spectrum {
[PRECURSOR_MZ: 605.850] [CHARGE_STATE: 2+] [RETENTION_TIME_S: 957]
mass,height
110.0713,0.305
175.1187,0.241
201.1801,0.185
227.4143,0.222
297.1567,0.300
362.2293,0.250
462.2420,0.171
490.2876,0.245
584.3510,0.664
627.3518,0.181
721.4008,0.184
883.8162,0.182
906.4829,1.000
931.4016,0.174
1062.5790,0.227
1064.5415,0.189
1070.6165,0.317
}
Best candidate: [iTRAQ8plex]-GQHPAQLR (0.95)
Elemental formula: C45[13C]7H87N18[15N]O14
Cleavages seen: 5 of 7
Neutral mass: 1209.685 Da
Matched peaks: 175.1187 is y1 | 584.3510 is y5 | 721.4008 is y6 | 362.2293 is b1 | 490.2876 is b2 | 627.3518 is b3 | 462.2420 is b6 2+ | 906.4829 is b6-NH3 | 297.1567 is int(PAQ) | 110.0713 is immonium H

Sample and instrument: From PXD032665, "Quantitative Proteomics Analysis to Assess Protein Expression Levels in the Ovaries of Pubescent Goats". Sample source (organism): Capra hircus. Enzymatic digestion was performed using trypsin. Recorded on Q Exactive HF.